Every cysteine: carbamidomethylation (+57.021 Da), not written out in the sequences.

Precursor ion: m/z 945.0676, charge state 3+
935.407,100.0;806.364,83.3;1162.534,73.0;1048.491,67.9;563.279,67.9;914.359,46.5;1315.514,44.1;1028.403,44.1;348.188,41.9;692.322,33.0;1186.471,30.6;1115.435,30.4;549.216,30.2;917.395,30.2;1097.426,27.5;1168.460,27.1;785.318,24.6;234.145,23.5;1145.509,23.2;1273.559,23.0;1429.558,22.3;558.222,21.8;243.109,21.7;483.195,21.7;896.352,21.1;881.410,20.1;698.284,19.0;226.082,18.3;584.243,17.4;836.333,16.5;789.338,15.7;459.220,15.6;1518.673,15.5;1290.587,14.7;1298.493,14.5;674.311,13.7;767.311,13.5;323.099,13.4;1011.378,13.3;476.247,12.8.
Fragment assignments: 234.145: y_2, 243.109: int. NQ, 348.188: y_3, 459.220: y_4-NH3, 476.247: y_4, 483.195: b_4, 549.216: b_10-H2O²⁺, 558.222: b_10²⁺, 563.279: y_5, 584.243: b_5, 674.311: y_6-H2O, 692.322: y_6, 698.284: b_6, 767.311: b_7-H2O, 785.318: b_7, 789.338: y_7-NH3, 806.364: y_7, 836.333: b_15²⁺, 896.352: b_8-H2O, 914.359: b_8, 917.395: y_8-H2O, 935.407: y_8, 1011.378: b_9-NH3, 1028.403: b_9, 1048.491: y_9, 1097.426: b_10-H2O, 1115.435: b_10, 1145.509: y_10-NH3, 1162.534: y_10, 1168.460: b_11-H2O, 1186.471: b_11, 1273.559: y_11-NH3, 1290.587: y_11, 1298.493: b_12-NH3, 1315.514: b_12, 1429.558: b_13, 1518.673: y_13
First choice: [Acetyl]-TN[Deamidated]SHTNSENSAENNQNLENESQNSK
P(correct): 95%
Formula: C108H169N37O53
Precursor mass error: +5.1 ppm
Stretches of unproven order: T1-H4, S24-K25

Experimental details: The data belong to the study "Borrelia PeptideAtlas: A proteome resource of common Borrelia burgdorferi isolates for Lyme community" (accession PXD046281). Source organism: Borreliella burgdorferi. Conditions of this sample: run type: fraction series; strain: B31-5A4; extract: total proteome, high pH reversed-phase fractionation; fraction: fraction 5.